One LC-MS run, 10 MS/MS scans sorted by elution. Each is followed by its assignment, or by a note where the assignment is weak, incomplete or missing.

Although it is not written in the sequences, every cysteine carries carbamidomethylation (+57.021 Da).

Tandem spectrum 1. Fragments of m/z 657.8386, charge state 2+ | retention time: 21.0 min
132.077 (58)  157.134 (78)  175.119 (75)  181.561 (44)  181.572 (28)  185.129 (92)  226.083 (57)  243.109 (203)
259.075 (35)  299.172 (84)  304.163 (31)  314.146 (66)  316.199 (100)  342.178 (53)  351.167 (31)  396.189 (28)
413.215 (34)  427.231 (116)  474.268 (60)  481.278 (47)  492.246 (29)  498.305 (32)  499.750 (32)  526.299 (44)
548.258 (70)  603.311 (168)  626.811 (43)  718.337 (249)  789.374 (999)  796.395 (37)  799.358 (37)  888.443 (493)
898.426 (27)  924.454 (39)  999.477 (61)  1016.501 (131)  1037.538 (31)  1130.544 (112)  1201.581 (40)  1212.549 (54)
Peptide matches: {"LANQVADEK(+42.01)ER": "99%"}
Ion assignments: a2 = 157.13, y1 = 175.12, b2 = 185.13, int. NQ = 243.11, b3 = 299.17, y2 = 304.16, int. ANQ = 314.15, int. NQV = 342.18, int. ANQV = 413.22, b4 = 427.23, y3 = 474.27, a5 = 498.31, y8-H2O²⁺ = 499.75, b5 = 526.30, y4 = 603.31, y5 = 718.34, y6 = 789.37, y7 = 888.44, y8-NH3 = 999.48, y8 = 1016.50, y9 = 1130.54, y10 = 1201.58

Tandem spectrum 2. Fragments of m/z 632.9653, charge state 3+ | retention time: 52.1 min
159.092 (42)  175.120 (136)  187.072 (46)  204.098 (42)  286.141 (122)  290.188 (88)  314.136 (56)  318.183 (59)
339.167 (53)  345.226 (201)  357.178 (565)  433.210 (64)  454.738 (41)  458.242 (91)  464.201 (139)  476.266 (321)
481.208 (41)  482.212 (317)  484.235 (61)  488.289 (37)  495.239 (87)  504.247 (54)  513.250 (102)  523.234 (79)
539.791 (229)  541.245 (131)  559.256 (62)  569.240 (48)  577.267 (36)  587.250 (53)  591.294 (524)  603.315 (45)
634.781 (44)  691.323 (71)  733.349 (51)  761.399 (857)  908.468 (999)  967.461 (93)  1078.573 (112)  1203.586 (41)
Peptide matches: {"DTLWLN(+0.98)GEPHSIDNER": "90%"}
Ion assignments: imm W = 159.09, y1 = 175.12, y8²⁺ = 484.24, y10²⁺ = 577.27, y11²⁺ = 634.78, y12²⁺ = 691.32, y6 = 733.35, y8 = 967.46

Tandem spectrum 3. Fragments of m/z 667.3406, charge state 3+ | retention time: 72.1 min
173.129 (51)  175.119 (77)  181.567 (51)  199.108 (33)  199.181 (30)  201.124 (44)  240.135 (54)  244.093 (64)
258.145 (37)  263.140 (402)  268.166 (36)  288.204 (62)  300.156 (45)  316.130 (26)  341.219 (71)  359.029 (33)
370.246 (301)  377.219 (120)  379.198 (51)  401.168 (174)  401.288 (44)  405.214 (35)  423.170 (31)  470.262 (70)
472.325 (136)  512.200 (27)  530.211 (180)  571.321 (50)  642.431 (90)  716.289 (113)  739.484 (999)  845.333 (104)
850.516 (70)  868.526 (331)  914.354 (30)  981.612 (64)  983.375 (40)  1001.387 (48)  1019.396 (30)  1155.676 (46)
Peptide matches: {"DDK(+42.01)EWESSIEPK(+42.01)AIIR": "85%"}
Ion assignments: int. SI-CO = 173.13, y1 = 175.12, int. SI = 201.12, int. PK(+42.01) = 268.17, y2 = 288.20, int. K(+42.01)E = 300.16, int. EW = 316.13, y6²⁺ = 370.25, b3 = 401.17, y3 = 401.29, b6²⁺ = 423.17, y4 = 472.33, b4-H2O = 512.20, b4 = 530.21, y5 = 642.43, b5 = 716.29, y6 = 739.48, b6 = 845.33, y7-H2O = 850.52, y7 = 868.53, b7-H2O = 914.35, y8 = 981.61, b8-H2O = 1001.39, b8 = 1019.40, y10 = 1155.68

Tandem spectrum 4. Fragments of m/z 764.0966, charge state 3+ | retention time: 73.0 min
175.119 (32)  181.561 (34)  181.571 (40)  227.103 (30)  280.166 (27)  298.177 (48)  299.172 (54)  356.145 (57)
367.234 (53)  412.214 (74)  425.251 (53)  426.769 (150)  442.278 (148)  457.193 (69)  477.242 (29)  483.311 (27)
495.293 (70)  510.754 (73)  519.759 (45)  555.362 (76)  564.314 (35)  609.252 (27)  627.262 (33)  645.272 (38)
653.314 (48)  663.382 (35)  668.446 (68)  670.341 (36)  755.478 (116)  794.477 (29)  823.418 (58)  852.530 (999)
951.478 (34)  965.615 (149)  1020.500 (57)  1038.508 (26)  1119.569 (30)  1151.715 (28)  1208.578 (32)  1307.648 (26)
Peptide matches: {"STPEETPVK(+42.01)QSVIPSIIPK(+42.01)R": "40%"}
Ion assignments: y1 = 175.12, int. PE = 227.10, int. TPV-H2O = 280.17, int. TPV = 298.18, int. K(+42.01)Q = 299.17, int. PEE = 356.15, int. PVK(+42.01) = 367.23, y3-NH3 = 425.25, y7²⁺ = 426.77, y3 = 442.28, int. TPEE = 457.19, y8²⁺ = 483.31, int. PVK(+42.01)Q = 495.29, y4 = 555.36, b6-H2O = 627.26, b6 = 645.27, int. PEETPV = 653.31, y5 = 668.45, y6 = 755.48, y7 = 852.53, y8 = 965.62, y10 = 1151.72, b11-H2O = 1208.58, b12-H2O = 1307.65

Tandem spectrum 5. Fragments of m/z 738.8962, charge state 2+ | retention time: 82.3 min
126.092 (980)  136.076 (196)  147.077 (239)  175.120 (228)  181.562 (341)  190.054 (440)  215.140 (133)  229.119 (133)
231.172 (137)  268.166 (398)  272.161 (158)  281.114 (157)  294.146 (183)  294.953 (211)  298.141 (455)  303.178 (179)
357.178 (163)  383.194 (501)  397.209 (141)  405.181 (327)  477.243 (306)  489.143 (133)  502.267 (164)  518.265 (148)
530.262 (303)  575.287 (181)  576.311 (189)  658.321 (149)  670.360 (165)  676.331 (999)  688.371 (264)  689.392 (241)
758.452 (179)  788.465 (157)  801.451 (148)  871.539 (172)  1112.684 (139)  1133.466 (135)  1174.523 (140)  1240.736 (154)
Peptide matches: {"M(+15.99)SK(+42.01)LGLIPK(+42.01)DFQ": "90%"}
Ion assignments: imm K(ac)-NH3 = 126.09, y1 = 147.08, y2 = 294.15, int. PK(+42.01)D = 383.19, b3 = 405.18, b4 = 518.27, int. PK(+42.01)DF = 530.26, b5 = 575.29, y5-H2O = 658.32, b6-H2O = 670.36, y5 = 676.33, b6 = 688.37, b7 = 801.45

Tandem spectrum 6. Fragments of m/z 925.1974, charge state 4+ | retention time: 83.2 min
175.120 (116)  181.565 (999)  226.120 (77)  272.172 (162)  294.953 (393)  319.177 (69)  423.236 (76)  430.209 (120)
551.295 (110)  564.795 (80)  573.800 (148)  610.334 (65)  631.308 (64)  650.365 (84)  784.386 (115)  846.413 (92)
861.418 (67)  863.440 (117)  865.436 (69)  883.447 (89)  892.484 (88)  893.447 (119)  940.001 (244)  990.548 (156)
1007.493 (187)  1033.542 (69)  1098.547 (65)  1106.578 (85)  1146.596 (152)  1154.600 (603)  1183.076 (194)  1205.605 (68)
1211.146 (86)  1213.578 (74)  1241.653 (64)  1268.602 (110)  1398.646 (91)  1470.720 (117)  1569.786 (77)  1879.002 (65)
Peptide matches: {"NPSESVK(+42.01)VGSANPQFLSDATDIENFNNEVQTFR picked at isotope +1": "80%"}
Ion assignments: y1 = 175.12, y3 = 423.24, y4 = 551.30, y5 = 650.37, b7 = 784.39, b8-H2O = 865.44, b8 = 883.45, y7 = 893.45, y8 = 1007.49, b11 = 1098.55, y10 = 1268.60, y25-H2O²⁺ = 1398.65

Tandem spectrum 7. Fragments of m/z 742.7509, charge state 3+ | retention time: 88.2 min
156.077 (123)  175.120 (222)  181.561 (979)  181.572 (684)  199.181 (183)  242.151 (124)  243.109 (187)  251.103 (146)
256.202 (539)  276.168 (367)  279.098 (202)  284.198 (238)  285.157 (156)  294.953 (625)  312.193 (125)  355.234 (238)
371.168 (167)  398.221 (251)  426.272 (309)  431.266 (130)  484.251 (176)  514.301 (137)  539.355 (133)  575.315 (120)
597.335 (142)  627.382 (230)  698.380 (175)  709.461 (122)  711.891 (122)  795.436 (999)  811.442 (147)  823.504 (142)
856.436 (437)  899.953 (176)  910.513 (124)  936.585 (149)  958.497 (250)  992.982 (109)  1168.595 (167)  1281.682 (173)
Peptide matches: {"LLQAIK(+42.01)NIGFQYPTLIQSH": "99%"}
Ion assignments: y1 = 156.08, a2 = 199.18, y2 = 243.11, int. NIG = 285.16, int. PTL = 312.19, b3 = 355.23, y3 = 371.17, y7²⁺ = 398.22, b4 = 426.27, y4 = 484.25, b5 = 539.36, y5 = 597.34, y6 = 698.38, b6 = 709.46, y7 = 795.44, b7 = 823.50, b8 = 936.59, y8 = 958.50

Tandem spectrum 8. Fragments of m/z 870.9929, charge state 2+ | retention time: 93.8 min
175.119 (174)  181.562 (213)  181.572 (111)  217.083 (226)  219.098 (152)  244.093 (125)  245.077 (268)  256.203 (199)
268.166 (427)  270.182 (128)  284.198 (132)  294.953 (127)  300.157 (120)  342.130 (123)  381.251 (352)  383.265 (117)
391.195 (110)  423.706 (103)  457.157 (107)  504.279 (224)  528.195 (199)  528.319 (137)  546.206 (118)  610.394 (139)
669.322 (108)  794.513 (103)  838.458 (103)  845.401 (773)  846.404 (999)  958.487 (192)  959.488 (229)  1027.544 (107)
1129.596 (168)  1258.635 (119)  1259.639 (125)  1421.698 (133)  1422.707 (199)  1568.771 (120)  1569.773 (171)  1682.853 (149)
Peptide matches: {"DQGTTIAIGK(+42.01)IVK(+42.01)IAE": "40%"}
Ion assignments: y2 = 219.10, b2 = 244.09, b7-H2O = 669.32, b10 = 1027.54

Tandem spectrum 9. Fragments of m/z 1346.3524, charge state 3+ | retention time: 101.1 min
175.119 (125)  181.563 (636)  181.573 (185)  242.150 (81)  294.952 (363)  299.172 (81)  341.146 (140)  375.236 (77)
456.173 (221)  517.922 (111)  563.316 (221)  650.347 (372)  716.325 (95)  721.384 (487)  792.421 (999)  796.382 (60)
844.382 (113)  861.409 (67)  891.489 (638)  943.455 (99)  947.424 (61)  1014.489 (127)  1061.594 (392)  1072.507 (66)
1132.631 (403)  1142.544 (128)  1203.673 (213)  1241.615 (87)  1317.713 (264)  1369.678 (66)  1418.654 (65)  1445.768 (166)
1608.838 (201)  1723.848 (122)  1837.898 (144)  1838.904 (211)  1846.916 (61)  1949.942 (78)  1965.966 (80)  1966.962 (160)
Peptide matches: {"GGLPGADDLFQK(+42.01)QFESLLLQNDYQNAAK(+42.01)VAASSTSLR": "90%"}
Ion assignments: y1 = 175.12, int. LQ = 242.15, int. QK(+42.01) = 299.17, int. PGAD = 341.15, y3 = 375.24, int. PGADD = 456.17, y5 = 563.32, y6 = 650.35, y7 = 721.38, y8 = 792.42, b9 = 796.38, y9 = 891.49, b10 = 943.46, y10 = 1061.59, y11 = 1132.63, y12 = 1203.67, b12 = 1241.62, y13 = 1317.71, b13 = 1369.68, y14 = 1445.77, y15 = 1608.84, y16 = 1723.85, y17 = 1837.90, y17 isotope = 1838.90, y18 = 1965.97, y18 isotope = 1966.96

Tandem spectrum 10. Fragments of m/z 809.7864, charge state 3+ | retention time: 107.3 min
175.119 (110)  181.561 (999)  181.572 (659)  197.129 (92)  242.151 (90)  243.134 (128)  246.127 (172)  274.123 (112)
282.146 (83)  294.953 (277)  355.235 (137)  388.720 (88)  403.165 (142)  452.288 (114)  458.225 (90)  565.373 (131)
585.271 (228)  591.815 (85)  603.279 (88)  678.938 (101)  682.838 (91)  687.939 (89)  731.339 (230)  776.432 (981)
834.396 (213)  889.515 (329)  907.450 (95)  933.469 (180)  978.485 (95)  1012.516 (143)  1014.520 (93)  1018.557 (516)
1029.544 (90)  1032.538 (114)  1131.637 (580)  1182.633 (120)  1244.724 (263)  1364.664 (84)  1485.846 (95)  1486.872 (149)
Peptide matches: {"CLETVQPIAK(+42.01)LLEIPVYLER picked at isotope +1": "99%"}
Ion assignments: y1 = 175.12, int. PV = 197.13, int. AK(+42.01) = 242.15, int. LE = 243.13, a2 = 246.13, b2 = 274.12, y4-NH3²⁺ = 282.15, int. IAK(+42.01) = 355.24, y6²⁺ = 388.72, b3 = 403.17, int. PIAK(+42.01) = 452.29, int. ETVQ = 458.23, int. PIAK(+42.01)L = 565.37, b5-H2O = 585.27, b10²⁺ = 591.82, b5 = 603.28, b6 = 731.34, y6 = 776.43, y7 = 889.52, b9 = 1012.52, y8 = 1018.56, y9 = 1131.64, b10 = 1182.63, y10 = 1244.72

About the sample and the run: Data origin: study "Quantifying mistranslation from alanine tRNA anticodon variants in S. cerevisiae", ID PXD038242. The biological material was derived from Saccharomyces cerevisiae. Bead-beating lysis, reduction/alkylation, LysC digestion (or Sulfo-NHS acetylation plus trypsin for Lys variants), C18 stage-tip desalting; C18 nanoLC 95-min gradient, Orbitrap Eclipse data-dependent HCD MS/MS. Sample conditions: material: cells; medium: medium lacking leucine and uracil. Digestion enzyme: trypsin. MS2 spectra: HCD, acquired on Orbitrap Eclipse.